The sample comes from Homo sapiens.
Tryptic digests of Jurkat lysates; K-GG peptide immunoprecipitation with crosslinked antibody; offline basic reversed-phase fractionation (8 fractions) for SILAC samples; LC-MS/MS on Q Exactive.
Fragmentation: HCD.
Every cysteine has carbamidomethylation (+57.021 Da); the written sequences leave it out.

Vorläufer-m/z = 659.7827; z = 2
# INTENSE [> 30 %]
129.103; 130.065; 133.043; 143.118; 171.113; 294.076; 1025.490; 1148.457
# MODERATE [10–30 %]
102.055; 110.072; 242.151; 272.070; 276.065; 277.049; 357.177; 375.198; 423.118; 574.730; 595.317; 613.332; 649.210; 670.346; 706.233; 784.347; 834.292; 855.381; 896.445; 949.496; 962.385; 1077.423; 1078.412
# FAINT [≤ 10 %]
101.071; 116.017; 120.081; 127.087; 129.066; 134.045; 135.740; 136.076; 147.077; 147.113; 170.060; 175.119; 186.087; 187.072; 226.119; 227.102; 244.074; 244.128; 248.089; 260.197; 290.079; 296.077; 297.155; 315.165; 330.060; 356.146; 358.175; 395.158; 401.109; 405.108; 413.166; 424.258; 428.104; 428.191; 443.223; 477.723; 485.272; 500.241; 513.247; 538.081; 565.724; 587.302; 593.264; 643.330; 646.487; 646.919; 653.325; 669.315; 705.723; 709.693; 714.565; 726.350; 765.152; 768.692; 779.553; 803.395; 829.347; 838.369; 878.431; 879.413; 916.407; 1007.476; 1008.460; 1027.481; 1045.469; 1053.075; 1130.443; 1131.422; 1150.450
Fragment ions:
134.045: y1+ +D
294.076: y2+ +C
423.118: y3+ +E
649.210: y5+ +PE
706.233: y6+ +G
834.292: y7+ +Q
962.385: y8+ +K
1077.423: y9+ +D
1148.457: y10+ +A
574.730: y10++
171.113: b2+ +GL
242.151: b3+ +A
357.177: b4+ +D
485.272: b5+ +K
613.332: b6+ +Q
670.346: b7+ +G
896.445: b9+ +PE
1025.490: b10+ +E
513.247: b10++
593.264: b11++ +C
276.065: y2-H2O+
405.108: y3-H2O+
1130.443: y10-H2O+
1131.422: y10-NH3+
565.724: y10-H2O++
595.317: b6-H2O+
653.325: b7-NH3+
375.198: b8-H2O++
878.431: b9-H2O+
879.413: b9-NH3+
1007.476: b10-H2O+
1008.460: b10-NH3+
143.118: a2+
186.087: int(QG)
187.072: int(AD)
227.102: int(PE)
244.128: int(DK)
272.070: int(EC-H2O)
290.079: int(EC)
315.165: int(ADK)
356.146: int(PEE)
413.166: int(GPEE)
443.223: int(ADKQ)
101.071: imm Q
102.055: imm E
133.043: imm C(cam)
Likeliest peptide: GLADKQGPEECD - confident, 99%
Molecular formula: C52H83N15O23S | Calculated monoisotopic mass: 1317.5507 Da | Mass error: +0.1 ppm | Source protein: Uncharacterized protein CXorf38 (CXorf38, Q8TB03) | Position in protein: 123-134 | Protein's organism: Homo sapiens | Neutral mass: 1317.551 Da